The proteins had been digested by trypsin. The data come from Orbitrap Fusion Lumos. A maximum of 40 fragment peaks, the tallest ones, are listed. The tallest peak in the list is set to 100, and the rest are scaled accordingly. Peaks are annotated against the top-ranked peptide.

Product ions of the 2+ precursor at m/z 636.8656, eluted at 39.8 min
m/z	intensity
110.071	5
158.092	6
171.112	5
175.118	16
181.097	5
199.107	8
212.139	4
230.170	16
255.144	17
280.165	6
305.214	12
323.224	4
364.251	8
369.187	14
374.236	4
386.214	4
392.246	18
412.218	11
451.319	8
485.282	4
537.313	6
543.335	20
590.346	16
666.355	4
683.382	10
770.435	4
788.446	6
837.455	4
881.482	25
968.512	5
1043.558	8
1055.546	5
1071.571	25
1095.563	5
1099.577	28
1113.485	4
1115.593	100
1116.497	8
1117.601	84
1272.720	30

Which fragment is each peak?
y1-NH3 158.092, y1 175.118, y2-NH3 255.144, intact tag 305.214, a1 364.251, y3-NH3 369.187, y3 386.214, b1 392.246, int(PTVN) 412.218, y4 485.282, b3 590.346, y6-NH3 666.355, y6 683.382, b5-H2O 770.435, b5 788.446, y8 881.482, precursor 1272.720

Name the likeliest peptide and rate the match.
[+304.2071]-SPTPTVNPR
How sure: 99%